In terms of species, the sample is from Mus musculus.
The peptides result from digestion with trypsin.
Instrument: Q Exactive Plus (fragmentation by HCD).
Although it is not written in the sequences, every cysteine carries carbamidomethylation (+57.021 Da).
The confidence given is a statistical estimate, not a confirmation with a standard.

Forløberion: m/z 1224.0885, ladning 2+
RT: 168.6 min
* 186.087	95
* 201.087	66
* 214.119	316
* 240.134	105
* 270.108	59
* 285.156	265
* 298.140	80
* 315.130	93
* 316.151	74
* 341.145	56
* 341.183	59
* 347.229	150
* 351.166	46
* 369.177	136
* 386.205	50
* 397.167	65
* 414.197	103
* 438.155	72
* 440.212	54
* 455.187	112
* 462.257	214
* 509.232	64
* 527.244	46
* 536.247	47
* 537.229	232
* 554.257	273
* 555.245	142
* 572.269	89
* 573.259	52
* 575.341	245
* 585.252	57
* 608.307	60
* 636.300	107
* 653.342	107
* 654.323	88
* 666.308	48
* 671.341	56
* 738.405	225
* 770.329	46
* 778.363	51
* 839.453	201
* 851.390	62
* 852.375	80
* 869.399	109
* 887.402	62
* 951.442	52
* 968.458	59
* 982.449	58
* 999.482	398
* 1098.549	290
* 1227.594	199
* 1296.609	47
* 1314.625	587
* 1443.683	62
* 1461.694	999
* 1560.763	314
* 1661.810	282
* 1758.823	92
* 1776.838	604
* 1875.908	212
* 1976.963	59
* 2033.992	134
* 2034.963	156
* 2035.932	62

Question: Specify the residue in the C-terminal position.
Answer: Lysine (K).

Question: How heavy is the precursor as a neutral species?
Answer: 2446.162 Da, obtained as 2 × (m/z − 1.00728).

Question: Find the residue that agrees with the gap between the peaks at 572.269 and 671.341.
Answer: Gap of 99.072 observed, consistent with residue mass 99.068 for valine (V).

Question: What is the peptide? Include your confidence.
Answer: VNAEGTVDTVFSEVCTYLDSLK (0.99)

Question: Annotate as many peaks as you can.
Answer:
347.229,y3
462.257,y4
575.341,y5
738.405,y6
839.453,y7
999.482,y8
1098.549,y9
1227.594,y10
1314.625,y11
1461.694,y12
1560.763,y13
1661.810,y14
1776.838,y15
1875.908,y16
1976.963,y17
2033.992,y18
214.119,b2
285.156,b3
414.197,b4
572.269,b6
671.341,b7
982.449,y8-NH3
1296.609,y11-H2O
1443.683,y12-H2O
1758.823,y15-H2O
554.257,b6-H2O
555.245,b6-NH3
869.399,b9-H2O
386.205,a4
186.087,internal NA
201.087,internal AE
298.140,internal TVD-H2O
315.130,internal NAE
316.151,internal TVD

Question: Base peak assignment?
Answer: The annotation at m/z 1461.694 is y12, which stands for the last 12 residues (FSEVCTYLDSLK), charge 1+.

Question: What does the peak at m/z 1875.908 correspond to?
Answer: The peak at m/z 1875.908 is the ion y16, which here means the last 16 residues (VDTVFSEVCTYLDSLK), charge 1+.

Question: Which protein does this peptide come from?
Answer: Adenylate kinase isoenzyme 1 (Ak1, Q9R0Y5), residues 173 to 194.

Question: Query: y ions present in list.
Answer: y3, y4, y5, y6, y7, y8, y9, y10, y11, y12, y13, y14, y15, y16, y17 and y18.